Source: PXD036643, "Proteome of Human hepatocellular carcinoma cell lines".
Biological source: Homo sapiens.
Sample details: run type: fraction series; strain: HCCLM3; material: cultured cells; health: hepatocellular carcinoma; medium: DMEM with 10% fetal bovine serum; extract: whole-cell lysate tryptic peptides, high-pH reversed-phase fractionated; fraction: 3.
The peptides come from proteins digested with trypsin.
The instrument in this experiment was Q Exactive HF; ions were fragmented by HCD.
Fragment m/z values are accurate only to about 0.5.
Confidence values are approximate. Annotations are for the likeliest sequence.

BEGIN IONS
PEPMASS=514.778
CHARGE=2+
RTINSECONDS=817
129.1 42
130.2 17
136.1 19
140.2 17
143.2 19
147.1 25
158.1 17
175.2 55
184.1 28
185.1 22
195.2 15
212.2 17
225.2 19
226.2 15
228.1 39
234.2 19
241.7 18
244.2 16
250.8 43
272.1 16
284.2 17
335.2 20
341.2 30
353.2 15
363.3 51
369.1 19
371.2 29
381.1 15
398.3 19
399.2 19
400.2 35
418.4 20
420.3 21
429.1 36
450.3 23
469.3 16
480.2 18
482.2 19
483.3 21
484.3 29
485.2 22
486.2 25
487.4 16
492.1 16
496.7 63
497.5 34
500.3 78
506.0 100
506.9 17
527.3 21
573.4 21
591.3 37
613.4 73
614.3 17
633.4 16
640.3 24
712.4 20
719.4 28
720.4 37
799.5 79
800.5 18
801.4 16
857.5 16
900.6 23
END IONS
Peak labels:
y1-NH3 158.1
y1 175.2
b2-H2O 212.2
y2-H2O 244.2
y4++ 250.8
y3 363.3
b4-H2O 398.3
y7++ 400.2
y4-NH3 483.3
y4 500.3
parent-H2O++ 506.0
y5 613.4
y5 iso1 614.3
y6 712.4
y7 799.5
y7 iso1 800.5
y8 900.6
ID: QTSVLHTSR
Probability correct: 0.99
Alternative assignments: none
Theoretical neutral mass: 1027.5411 Da | Precursor neutral mass: 1027.541 Da